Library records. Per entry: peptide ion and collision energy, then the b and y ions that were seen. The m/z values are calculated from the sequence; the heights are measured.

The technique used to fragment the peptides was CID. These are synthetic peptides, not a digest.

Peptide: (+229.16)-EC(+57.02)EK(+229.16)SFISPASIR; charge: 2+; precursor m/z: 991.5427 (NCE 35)
  [359.213, 160] b1
  [375.235, 120] y3
  [489.274, 40] y9 2+
  [519.243, 40] b2
  [543.325, 360] y5
  [620.326, 240] b6 2+
  [630.357, 600] y6
  [648.286, 280] b3
  [667.903, 280] y10 2+
  [676.868, 200] b7 2+
  [720.384, 80] b8 2+
  [732.425, 80] y11 2+
  [743.441, 320] y7
  [768.910, 40] b9 2+
  [804.429, 280] b10 2+
  [812.440, 1000] y12 2+
  [847.945, 440] b11 2+
  [890.509, 440] y8
  [904.487, 560] b12 2+
  [977.541, 480] y9
  [1005.544, 160] b4
  [1092.576, 120] b5
  [1239.644, 280] b6
  [1334.799, 360] y10
  [1352.728, 560] b7
  [1439.760, 440] b8
  [1463.842, 40] y11
  [1607.850, 280] b10
  [1623.873, 240] y12
  [1694.882, 40] b11
  [1807.966, 440] b12

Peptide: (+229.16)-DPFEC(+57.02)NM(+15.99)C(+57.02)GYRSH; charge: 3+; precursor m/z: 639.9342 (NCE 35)
  [243.109, 10] y2
  [345.197, 100] b1
  [390.166, 10] y6 2+
  [399.210, 50] y3
  [442.250, 30] b2
  [463.684, 30] y7 2+
  [520.705, 30] y8 2+
  [562.273, 50] y4
  [589.318, 120] b3
  [600.721, 80] y9 2+
  [619.295, 1000] y5
  [665.242, 10] y10 2+
  [718.361, 170] b4
  [779.325, 150] y6
  [787.303, 130] y12 2+
  [838.347, 120] b11 2+
  [878.392, 40] b5
  [881.863, 180] b12 2+
  [926.361, 20] y7
  [992.435, 40] b6
  [1040.404, 10] y8

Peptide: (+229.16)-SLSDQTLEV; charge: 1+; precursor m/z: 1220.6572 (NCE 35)
  [430.286, 50] b2
  [517.318, 50] b3
  [632.345, 650] b4
  [760.404, 210] b5
  [861.452, 350] b6
  [974.536, 490] b7
  [1103.578, 1000] b8

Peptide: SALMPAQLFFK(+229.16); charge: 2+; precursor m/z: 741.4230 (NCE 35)
  [272.160, 180] b3
  [376.276, 190] y1
  [403.201, 110] b4
  [456.281, 10] y5 2+
  [491.800, 10] y6 2+
  [500.254, 20] b5
  [523.344, 240] y2
  [540.326, 1000] y7 2+
  [571.291, 20] b6
  [605.846, 370] y8 2+
  [662.388, 90] y9 2+
  [670.413, 320] y3
  [697.907, 30] y10 2+
  [699.349, 90] b7
  [783.497, 150] y4
  [812.433, 140] b8
  [911.555, 60] y5
  [959.502, 70] b9
  [982.592, 30] y6
  [1079.645, 780] y7
  [1106.570, 70] b10
  [1210.686, 20] y8

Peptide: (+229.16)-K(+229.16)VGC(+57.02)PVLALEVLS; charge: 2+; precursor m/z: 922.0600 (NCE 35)
  [587.428, 20] b1
  [606.881, 220] b7 2+
  [642.399, 440] b8 2+
  [686.497, 20] b2
  [698.941, 330] b9 2+
  [763.462, 1000] b10 2+
  [812.997, 890] b11 2+
  [869.539, 380] b12 2+
  [903.549, 20] b4
  [1099.670, 60] b6
  [1212.754, 60] b7
  [1283.791, 50] b8
  [1396.875, 20] b9
  [1525.918, 20] b10